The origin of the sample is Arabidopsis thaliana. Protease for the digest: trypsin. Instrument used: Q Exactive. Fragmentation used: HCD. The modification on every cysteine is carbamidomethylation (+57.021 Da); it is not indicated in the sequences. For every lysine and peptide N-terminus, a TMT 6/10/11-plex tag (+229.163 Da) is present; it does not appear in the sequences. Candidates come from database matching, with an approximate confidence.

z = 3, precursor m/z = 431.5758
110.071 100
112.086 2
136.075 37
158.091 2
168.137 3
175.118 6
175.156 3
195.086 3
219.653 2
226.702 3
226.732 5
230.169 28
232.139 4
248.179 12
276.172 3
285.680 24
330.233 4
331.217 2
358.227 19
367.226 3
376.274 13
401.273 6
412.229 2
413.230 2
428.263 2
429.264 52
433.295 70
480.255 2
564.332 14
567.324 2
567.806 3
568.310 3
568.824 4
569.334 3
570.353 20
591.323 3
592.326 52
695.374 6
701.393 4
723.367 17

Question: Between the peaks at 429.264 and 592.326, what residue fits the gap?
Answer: Between the peaks lies a gap of 163.062, matching tyrosine (Y), for which the residue mass is 163.063.

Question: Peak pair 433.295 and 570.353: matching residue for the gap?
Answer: The spacing comes out at 137.058. That corresponds to histidine (H), residue mass 137.059.

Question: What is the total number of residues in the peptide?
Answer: Peptide length = 7 residues.

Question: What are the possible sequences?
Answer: QAYMHGK (confidence 99%)

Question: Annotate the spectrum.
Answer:
- H immonium, 110.071
- Y immonium, 136.075
- int HG, 195.086
- intact tag, 230.169
- y3 2+, 285.680
- a1, 330.233
- b1, 358.227
- y1, 376.274
- a2, 401.273
- b2, 429.264
- y2, 433.295
- a3, 564.332
- y3, 570.353
- b3, 592.326
- a4, 695.374
- y4, 701.393
- b4, 723.367